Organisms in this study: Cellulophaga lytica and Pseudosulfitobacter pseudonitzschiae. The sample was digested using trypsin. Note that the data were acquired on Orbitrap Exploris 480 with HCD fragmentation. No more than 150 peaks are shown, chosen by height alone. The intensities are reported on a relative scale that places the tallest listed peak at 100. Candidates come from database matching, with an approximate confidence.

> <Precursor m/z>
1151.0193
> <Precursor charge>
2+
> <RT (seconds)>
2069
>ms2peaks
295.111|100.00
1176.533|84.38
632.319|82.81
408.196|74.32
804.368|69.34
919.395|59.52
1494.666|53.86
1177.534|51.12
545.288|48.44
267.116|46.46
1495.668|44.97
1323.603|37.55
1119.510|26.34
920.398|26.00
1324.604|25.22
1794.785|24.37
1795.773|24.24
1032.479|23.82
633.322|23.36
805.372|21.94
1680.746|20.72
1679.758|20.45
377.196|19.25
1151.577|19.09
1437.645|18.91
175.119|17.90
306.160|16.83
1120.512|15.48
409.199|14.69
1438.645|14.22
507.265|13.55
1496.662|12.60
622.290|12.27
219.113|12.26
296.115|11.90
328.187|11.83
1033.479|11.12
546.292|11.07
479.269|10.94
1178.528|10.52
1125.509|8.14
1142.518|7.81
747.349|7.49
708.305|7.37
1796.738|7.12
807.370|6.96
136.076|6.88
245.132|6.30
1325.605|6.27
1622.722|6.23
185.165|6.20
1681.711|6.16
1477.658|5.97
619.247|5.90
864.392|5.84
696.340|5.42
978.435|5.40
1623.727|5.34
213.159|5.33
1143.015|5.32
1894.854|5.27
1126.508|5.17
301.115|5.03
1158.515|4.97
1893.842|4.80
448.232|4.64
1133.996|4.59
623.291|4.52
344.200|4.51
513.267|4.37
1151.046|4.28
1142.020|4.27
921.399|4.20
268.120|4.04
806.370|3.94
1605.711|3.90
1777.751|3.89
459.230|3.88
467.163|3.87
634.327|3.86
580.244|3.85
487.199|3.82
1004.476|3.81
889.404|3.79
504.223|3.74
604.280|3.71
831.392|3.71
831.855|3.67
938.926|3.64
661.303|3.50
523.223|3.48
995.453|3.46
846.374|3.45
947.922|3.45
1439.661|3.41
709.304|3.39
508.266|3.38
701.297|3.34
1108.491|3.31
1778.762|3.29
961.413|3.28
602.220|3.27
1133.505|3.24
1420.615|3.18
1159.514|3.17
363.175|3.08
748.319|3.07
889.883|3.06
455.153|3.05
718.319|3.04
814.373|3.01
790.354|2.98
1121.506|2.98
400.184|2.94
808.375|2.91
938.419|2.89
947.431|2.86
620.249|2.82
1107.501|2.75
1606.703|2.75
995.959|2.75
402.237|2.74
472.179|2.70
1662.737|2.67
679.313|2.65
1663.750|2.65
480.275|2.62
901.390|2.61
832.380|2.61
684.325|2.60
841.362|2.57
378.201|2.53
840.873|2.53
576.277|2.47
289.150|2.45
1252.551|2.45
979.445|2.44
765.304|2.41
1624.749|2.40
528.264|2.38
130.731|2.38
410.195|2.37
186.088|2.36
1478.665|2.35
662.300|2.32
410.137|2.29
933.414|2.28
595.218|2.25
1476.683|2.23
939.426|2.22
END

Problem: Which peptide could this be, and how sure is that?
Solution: YMLVDGQGNFGSIDGDSPAAMR 0.99

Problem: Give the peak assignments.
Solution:
| m/z | ion |
|---|---|
| 136.076 | Y immonium |
| 175.119 | y_1 |
| 185.165 | int LV-CO |
| 186.088 | int GQ |
| 213.159 | int LV |
| 245.132 | int ML |
| 267.116 | a_2 |
| 268.120 | a_2 isotope |
| 295.111 | b_2 |
| 296.115 | b_2 isotope |
| 301.115 | int DGQ |
| 306.160 | y_2 |
| 328.187 | int LVD |
| 344.200 | int MLV |
| 377.196 | y_3 |
| 378.201 | y_3 isotope |
| 400.184 | int VDGQ |
| 408.196 | b_3 |
| 409.199 | b_3 isotope |
| 448.232 | y_4 |
| 459.230 | int MLVD |
| 479.269 | a_4 |
| 480.275 | a_4 isotope |
| 507.265 | b_4 |
| 508.266 | b_4 isotope |
| 528.264 | y_5-NH3 |
| 545.288 | y_5 |
| 546.292 | y_5 isotope |
| 604.280 | b_5-H2O |
| 622.290 | b_5 |
| 623.291 | b_5 isotope |
| 632.319 | y_6 |
| 633.322 | y_6 isotope |
| 634.327 | y_6 2nd isotope |
| 661.303 | b_6-H2O |
| 679.313 | b_6 |
| 747.349 | y_7 |
| 804.368 | y_8 |
| 805.372 | y_8 isotope |
| 806.370 | y_8 2nd isotope |
| 807.370 | b_7 |
| 808.375 | b_7 isotope |
| 864.392 | b_8 |
| 901.390 | y_9-H2O |
| 919.395 | y_9 |
| 920.398 | y_9 isotope |
| 921.399 | y_9 2nd isotope |
| 938.419 | y_19-H2O++ |
| 938.926 | y_19-H2O++ isotope |
| 939.426 | y_19-H2O++ 2nd isotope |
| 947.431 | y_19++ |
| 961.413 | b_9-NH3 |
| 978.435 | b_9 |
| 979.445 | b_9 isotope |
| 995.453 | y_20-NH3++ |
| 995.959 | y_20-NH3++ isotope |
| 1032.479 | y_10 |
| 1033.479 | y_10 isotope |
| 1107.501 | b_10-H2O |
| 1119.510 | y_11 |
| 1120.512 | y_11 isotope |
| 1121.506 | y_11 2nd isotope |
| 1125.509 | b_10 |
| 1126.508 | b_10 isotope |
| 1142.020 | precursor-H2O++ |
| 1142.518 | precursor-H2O++ isotope |
| 1143.015 | precursor-H2O++ 2nd isotope |
| 1158.515 | y_12-H2O |
| 1159.514 | y_12-H2O isotope |
| 1176.533 | y_12 |
| 1177.534 | y_12 isotope |
| 1178.528 | y_12 2nd isotope |
| 1323.603 | y_13 |
| 1324.604 | y_13 isotope |
| 1325.605 | y_13 2nd isotope |
| 1420.615 | y_14-NH3 |
| 1437.645 | y_14 |
| 1438.645 | y_14 isotope |
| 1439.661 | y_14 2nd isotope |
| 1494.666 | y_15 |
| 1495.668 | y_15 isotope |
| 1496.662 | y_15 2nd isotope |
| 1605.711 | y_16-NH3 |
| 1606.703 | y_16-NH3 isotope |
| 1622.722 | y_16 |
| 1623.727 | y_16 isotope |
| 1679.758 | y_17 |
| 1777.751 | y_18-NH3 |
| 1778.762 | y_18-NH3 isotope |
| 1794.785 | y_18 |
| 1893.842 | y_19 |
| 1894.854 | y_19 isotope |

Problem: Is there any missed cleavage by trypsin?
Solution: Zero.

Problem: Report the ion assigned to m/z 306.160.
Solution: For m/z 306.160, the assignment is y_2: the last 2 residues (MR), charge 1+.

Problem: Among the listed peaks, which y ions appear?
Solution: y1, y2, y3, y4, y5, y6, y7, y8, y9, y10, y11, y12, y13, y14, y15, y16, y17, y18 and y19.